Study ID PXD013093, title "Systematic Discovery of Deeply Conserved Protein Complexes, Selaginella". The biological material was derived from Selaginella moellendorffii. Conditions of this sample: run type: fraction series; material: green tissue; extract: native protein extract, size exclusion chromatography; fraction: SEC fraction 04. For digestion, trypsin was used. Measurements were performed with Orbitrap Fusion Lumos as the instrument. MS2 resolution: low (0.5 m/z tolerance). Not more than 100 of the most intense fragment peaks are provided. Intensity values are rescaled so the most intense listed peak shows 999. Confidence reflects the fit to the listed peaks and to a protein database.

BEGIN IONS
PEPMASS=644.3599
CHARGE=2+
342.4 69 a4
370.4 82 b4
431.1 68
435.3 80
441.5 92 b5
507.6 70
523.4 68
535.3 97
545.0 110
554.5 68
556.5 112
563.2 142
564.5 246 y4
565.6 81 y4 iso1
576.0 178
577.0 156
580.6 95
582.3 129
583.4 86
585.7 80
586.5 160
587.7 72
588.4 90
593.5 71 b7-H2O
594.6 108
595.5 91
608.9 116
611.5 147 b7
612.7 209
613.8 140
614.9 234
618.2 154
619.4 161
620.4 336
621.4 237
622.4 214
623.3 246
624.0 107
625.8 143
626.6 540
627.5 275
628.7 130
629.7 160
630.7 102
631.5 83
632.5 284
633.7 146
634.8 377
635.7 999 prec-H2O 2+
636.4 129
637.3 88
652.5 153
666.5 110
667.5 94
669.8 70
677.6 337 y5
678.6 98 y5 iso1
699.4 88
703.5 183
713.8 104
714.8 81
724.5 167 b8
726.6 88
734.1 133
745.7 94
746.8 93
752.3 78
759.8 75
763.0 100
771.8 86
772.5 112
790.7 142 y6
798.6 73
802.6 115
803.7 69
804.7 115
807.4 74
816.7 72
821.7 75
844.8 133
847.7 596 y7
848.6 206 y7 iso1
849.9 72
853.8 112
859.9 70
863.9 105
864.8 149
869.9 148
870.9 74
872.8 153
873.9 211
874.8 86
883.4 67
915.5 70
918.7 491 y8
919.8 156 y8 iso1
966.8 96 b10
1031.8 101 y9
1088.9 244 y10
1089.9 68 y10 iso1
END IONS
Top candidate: AQGLAGLLELM(ox)R
Confidence in the match: firm
Mods: oxidation on M11
Molecular formula: C55H98N16O17S
Calculated mass: 1286.7017 Da
Backbone bonds with an ion: 8 of 11
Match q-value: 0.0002
Measured neutral mass: 1286.705 Da